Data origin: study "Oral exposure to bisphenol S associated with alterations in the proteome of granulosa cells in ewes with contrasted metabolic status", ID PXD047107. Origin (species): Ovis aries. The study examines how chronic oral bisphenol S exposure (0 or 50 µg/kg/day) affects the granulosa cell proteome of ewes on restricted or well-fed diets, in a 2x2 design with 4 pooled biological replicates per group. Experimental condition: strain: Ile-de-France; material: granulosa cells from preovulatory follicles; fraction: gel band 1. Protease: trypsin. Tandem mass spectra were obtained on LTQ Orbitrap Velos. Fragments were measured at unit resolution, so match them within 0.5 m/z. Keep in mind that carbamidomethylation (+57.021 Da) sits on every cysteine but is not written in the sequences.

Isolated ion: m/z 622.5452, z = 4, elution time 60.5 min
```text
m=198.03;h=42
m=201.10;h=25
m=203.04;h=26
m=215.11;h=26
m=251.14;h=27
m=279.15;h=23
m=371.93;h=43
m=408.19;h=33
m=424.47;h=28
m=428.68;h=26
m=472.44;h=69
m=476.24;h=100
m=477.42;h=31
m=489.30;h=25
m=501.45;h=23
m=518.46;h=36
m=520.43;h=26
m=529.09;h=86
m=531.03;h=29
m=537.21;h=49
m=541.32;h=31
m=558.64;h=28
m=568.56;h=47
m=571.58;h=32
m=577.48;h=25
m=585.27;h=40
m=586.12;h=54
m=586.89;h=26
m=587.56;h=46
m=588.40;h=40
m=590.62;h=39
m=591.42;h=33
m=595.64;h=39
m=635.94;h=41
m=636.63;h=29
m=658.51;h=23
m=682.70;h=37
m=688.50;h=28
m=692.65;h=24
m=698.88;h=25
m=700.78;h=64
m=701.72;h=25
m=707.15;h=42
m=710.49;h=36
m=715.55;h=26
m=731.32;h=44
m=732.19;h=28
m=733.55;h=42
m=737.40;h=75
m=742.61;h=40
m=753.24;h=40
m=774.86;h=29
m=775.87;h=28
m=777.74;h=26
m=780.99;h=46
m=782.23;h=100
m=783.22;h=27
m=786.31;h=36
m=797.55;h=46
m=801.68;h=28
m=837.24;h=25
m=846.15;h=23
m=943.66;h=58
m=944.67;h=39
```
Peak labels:
y4+: 476.24
y6+: 742.61
y8+: 943.66
y11++: 635.94
y11+++: 424.47
y13++: 782.23
y14++: 846.15
y18+++: 737.40
y19+++: 780.99
b2+: 279.15
b3+: 408.19
b4+: 537.21
b6+: 797.55
y14-H2O++: 837.24
a2+: 251.14
y12++ or b17+++: 700.78
y4+ isotope: 477.42
y8+ isotope: 944.67
Shortlist:
* M[Oxidation]MEEIM[Oxidation]KYETLISNHESTIR (confidence 65%)
* MM[Oxidation]EEIM[Oxidation]KYETLISNHESTIR (confidence 35%)
Localization is not certain.